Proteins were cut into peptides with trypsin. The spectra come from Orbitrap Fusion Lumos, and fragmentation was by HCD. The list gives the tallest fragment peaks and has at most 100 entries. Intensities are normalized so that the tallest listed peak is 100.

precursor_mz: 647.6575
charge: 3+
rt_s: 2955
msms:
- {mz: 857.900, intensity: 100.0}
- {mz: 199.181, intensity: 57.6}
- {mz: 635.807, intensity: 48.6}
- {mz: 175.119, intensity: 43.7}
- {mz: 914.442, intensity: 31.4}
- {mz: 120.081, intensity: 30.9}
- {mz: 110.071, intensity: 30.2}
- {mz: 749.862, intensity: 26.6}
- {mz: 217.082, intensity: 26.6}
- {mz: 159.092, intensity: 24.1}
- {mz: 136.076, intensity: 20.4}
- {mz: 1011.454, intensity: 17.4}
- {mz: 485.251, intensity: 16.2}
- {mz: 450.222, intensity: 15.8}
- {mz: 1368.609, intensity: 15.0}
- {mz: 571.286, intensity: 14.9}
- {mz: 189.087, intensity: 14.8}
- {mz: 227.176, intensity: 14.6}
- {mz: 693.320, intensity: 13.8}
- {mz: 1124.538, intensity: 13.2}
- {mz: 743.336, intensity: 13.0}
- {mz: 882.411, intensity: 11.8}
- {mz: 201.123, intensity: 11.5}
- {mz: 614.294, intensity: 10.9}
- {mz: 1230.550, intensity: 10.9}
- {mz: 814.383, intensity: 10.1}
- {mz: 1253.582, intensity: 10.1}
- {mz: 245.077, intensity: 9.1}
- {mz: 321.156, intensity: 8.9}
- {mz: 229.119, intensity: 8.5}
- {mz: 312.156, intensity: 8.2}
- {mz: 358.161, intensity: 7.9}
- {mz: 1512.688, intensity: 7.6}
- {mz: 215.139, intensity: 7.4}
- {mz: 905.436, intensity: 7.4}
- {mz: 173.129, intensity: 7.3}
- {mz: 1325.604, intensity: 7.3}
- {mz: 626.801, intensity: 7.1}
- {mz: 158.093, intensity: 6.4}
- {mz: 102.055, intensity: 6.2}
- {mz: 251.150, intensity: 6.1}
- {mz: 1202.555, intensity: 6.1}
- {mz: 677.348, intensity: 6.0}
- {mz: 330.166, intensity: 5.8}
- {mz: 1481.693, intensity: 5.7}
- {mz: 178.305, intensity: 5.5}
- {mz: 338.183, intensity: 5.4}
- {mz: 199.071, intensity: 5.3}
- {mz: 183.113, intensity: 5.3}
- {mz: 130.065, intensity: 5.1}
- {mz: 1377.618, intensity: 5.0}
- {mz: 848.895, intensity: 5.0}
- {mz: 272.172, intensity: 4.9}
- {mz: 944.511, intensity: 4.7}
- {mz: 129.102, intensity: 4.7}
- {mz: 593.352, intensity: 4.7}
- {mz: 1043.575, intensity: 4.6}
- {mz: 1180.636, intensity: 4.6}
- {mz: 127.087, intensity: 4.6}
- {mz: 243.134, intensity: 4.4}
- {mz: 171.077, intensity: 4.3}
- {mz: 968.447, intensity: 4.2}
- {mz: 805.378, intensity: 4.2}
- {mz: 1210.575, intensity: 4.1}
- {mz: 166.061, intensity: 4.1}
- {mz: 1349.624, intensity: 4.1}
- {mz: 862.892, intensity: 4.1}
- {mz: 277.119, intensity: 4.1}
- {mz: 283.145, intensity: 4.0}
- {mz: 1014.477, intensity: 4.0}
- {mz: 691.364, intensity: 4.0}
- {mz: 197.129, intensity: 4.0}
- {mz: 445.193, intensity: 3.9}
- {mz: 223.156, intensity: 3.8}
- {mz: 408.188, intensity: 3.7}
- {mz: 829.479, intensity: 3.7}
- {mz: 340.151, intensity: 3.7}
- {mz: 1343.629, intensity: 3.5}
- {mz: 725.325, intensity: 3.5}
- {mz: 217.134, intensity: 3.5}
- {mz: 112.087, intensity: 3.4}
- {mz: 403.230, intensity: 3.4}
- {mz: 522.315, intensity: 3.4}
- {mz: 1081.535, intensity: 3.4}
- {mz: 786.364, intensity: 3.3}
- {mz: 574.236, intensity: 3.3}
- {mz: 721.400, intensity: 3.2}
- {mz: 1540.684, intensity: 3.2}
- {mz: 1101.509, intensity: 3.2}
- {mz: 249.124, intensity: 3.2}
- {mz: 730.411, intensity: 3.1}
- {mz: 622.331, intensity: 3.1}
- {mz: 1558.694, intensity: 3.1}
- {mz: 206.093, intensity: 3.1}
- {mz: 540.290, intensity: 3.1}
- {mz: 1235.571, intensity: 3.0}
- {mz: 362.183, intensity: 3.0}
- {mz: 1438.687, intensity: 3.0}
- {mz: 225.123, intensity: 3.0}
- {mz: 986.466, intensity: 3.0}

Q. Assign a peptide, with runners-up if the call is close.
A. ILSELDELEREEFYR (very high)

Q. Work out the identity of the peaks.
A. 857.900 = y13++, 199.181 = a2, 635.807 = y9++, 175.119 = y1, 914.442 = y14++, 120.081 = imm F, 749.862 = y11++, 217.082 = internal-SE, 136.076 = imm Y, 1011.454 = y7-NH3, 485.251 = y3, 450.222 = y6++, 1368.609 = y10-NH3, 571.286 = y8++, 189.087 = internal-SE-CO, 227.176 = b2, 693.320 = y10++, 1124.538 = y8-NH3, 743.336 = y5, 882.411 = y6-NH3, 201.123 = internal-LS, 614.294 = y4, 814.383 = y12++, 1253.582 = y9-NH3, 245.077 = internal-DE, 321.156 = y2-NH3, 229.119 = internal-LD, 312.156 = internal-LSE-H2O, 358.161 = internal-ELD, 215.139 = internal-EL-CO, 905.436 = y14-H2O++, 173.129 = internal-LS-CO, 626.801 = y9-H2O++, 158.093 = y1-NH3, 102.055 = imm E, 330.166 = internal-LSE, 1481.693 = y11-NH3, 338.183 = y2, 199.071 = internal-SE-H2O, 183.113 = internal-LS-H2O, 848.895 = y13-H2O++, 243.134 = internal-EL, 805.378 = y12-H2O++, 277.119 = internal-EF, 445.193 = internal-SELD, 340.151 = internal-ELD-H2O, 725.325 = y5-H2O, 112.087 = imm R-NH3, 249.124 = internal-EF-CO, 225.123 = internal-EL-H2O

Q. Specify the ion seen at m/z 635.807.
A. The ion observed at m/z 635.807 is y9++. It represents the last 9 residues (ELEREEFYR), charge 2+.

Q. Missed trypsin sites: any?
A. 1, C-terminal to R10.

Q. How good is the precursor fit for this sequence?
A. The m/z should be 647.6582 in theory, so the error is -1.1 ppm.

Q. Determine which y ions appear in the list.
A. y1, y2, y3, y4, y5, y6, y8, y9, y10, y11, y12, y13 and y14.